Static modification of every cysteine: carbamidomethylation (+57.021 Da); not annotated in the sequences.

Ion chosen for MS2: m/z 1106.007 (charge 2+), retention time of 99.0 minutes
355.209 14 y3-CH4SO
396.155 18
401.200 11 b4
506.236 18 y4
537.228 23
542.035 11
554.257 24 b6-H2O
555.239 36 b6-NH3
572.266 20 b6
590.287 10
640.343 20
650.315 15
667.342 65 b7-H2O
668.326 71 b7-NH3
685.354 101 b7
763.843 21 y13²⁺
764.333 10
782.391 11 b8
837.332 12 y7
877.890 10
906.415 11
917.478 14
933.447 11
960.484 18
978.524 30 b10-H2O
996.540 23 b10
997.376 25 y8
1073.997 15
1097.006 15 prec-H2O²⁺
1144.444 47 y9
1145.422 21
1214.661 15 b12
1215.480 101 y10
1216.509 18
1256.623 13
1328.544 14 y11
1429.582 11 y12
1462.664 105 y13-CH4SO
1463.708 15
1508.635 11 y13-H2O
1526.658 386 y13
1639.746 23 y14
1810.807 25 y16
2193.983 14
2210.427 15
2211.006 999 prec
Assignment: ESALGNIPTIAFCDTDSPM(ox)R
Posterior probability: 0.99
Mods: oxidation on M19; Formula: C92H147N25O34S2; Calculated monoisotopic mass: 2209.9984 Da; Explained intensity: 89%; Bonds covered: 10 of 19; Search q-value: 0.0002

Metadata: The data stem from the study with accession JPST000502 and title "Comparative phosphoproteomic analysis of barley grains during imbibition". The peptides come from proteins digested with trypsin. Spectrometer: TripleTOF 5600.